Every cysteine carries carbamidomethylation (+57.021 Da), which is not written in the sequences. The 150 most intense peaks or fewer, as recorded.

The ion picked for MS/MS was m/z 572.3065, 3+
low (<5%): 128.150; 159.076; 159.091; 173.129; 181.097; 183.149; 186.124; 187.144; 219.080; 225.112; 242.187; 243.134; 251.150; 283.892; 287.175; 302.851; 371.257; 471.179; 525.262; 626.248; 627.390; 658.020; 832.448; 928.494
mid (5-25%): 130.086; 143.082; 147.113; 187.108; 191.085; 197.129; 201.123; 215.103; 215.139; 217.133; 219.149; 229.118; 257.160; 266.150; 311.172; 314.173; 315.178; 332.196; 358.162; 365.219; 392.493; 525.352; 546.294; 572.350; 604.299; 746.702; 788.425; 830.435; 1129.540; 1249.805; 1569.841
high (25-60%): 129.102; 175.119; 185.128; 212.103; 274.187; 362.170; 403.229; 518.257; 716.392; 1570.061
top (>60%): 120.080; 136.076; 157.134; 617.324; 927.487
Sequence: AIFVDLEPNVVDEVR
Confidence in the match: confident, 99%
Calculated mass: 1713.8938 Da
Precursor error: +2.3 ppm
Share of listed intensity explained: 66%
From protein: Tubulin alpha chain (Q26444)
Taxon: Schistosoma mansoni
Ion assignments: 120.080 immonium F; 157.134 a2; 175.119 y1; 185.128 b2; 187.108 int. VD-CO; 201.123 int. DL-CO; 212.103 int. PN; 215.103 int. VD; 215.139 int. LE-CO; 229.118 int. DL; 243.134 int. LE; 257.160 y2-NH3; 274.187 y2; 311.172 int. PNV; 314.173 int. VVD; 332.196 b3; 358.162 int. DLE; 362.170 int. FVD; 403.229 y3; 518.257 y4; 546.294 b5; 617.324 y5; 716.392 y6; 788.425 b7; 830.435 y7; 927.487 y8; 928.494 y8 isotope

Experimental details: Source species: Schistosoma mansoni. The enzyme used for digestion was trypsin.